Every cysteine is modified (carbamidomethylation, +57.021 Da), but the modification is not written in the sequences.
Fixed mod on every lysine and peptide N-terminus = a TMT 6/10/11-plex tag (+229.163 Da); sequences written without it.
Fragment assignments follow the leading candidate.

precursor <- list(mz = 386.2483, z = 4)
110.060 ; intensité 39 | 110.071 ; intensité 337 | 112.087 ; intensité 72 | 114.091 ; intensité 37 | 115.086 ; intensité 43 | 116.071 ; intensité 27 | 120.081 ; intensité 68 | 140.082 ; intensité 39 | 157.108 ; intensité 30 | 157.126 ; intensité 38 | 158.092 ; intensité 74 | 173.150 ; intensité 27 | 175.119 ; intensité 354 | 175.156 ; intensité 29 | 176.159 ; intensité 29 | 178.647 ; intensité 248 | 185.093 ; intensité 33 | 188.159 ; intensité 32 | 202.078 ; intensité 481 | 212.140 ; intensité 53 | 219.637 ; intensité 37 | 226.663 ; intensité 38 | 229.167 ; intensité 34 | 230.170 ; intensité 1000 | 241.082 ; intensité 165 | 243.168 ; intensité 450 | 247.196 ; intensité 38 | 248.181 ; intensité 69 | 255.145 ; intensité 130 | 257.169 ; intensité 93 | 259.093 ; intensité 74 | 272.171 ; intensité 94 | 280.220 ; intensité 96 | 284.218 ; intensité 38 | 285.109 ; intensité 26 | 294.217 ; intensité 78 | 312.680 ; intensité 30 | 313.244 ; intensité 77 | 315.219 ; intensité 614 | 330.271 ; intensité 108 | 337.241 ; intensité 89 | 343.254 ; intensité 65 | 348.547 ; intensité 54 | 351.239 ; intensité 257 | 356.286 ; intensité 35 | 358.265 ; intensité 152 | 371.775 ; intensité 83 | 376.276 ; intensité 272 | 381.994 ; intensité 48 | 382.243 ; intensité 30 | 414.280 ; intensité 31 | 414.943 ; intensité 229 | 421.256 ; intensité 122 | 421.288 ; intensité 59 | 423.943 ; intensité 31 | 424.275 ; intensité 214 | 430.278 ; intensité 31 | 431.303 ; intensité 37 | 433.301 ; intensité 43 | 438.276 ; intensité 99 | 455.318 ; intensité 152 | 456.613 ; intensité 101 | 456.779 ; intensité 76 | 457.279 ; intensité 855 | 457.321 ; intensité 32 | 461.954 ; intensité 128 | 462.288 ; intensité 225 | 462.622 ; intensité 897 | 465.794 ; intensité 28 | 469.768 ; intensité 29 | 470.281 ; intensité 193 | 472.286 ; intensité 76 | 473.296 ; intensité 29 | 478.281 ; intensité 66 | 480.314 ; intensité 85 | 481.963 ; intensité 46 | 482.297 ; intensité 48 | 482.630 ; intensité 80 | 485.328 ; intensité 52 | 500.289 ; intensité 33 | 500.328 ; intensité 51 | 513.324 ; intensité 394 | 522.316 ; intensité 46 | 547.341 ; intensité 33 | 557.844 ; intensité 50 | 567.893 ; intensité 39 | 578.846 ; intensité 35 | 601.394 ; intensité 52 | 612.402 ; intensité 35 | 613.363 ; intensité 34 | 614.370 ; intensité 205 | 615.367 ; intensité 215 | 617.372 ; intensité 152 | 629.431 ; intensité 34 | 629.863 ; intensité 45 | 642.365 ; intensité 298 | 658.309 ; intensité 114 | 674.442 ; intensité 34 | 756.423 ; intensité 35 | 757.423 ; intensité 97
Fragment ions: {"112.087": "immonium R-17", "157.108": "y1-18", "158.092": "y1-17", "175.119": "y1", "230.170": "tag ion", "255.145": "y2-17", "272.171": "y2", "294.217": "b1^2+", "315.219": "y3^2+", "351.239": "b2^2+", "381.994": "prec-17^4+", "382.243": "prec-17^4+ iso1", "421.256": "y5^2+", "424.275": "b5^3+", "457.279": "b4^2+", "469.768": "y6-17^2+", "478.281": "y6^2+", "612.402": "y3-17", "629.431": "y3"}
Peptide: KNPDKPR, fairly confident
Mass error: -1.1 ppm; Share of listed intensity explained: 33%; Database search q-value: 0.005; Cleavage: one end was not made by the enzyme; Order not shown by the fragments: P3-D4

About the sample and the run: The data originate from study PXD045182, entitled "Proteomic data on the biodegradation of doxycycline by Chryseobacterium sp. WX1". Organism(s): Chryseobacterium sp. P567. Proteins were proteolysed with trypsin. Acquisition: HCD on Orbitrap Exploris 480.